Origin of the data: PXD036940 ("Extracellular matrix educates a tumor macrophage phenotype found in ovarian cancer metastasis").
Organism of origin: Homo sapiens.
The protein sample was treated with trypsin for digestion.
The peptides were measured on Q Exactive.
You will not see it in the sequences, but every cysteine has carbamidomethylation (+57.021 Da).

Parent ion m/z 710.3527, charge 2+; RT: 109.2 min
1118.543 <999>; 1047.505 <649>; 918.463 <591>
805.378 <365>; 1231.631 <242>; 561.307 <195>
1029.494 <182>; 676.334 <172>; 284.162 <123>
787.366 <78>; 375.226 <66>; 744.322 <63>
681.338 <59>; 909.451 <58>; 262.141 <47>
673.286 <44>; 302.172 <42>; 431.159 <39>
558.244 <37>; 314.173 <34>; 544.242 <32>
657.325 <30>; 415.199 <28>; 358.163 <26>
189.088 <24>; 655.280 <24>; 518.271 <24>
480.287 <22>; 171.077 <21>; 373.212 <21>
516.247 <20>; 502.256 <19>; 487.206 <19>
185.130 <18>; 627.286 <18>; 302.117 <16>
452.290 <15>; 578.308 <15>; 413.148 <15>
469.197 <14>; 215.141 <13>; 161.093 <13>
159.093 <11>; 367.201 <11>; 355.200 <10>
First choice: STLAEIEDWLDK
Estimated confidence: 99%
Modifications: none; Molecular formula: C63H98N14O23; Monoisotopic mass: 1418.6929 Da; Explained intensity: 90%; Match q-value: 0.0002; Source protein: Myoferlin (MYOF, Q9NZM1); Location: 749-760
Interpreted peaks: imm(W) (159.093); a2 (161.093); b2-18 (171.077); int. LA (185.130); b2 (189.088); int. TL (215.141); y2 (262.141); b3-18 (284.162); int. DW (302.117); b3 (302.172); int. LAE (314.173); b4-18 (355.200); int. IED (358.163); b4 (373.212); y3 (375.226); int. EDW-18 (413.148); int. DWL (415.199); int. EDW (431.159); int. EIED (487.206); b5 (502.256); int. IEDW (544.242); y4 (561.307); y5 (676.334); y6-18 (787.366); y6 (805.378); y7 (918.463); y8-18 (1029.494); y8 (1047.505); y9 (1118.543); y10 (1231.631)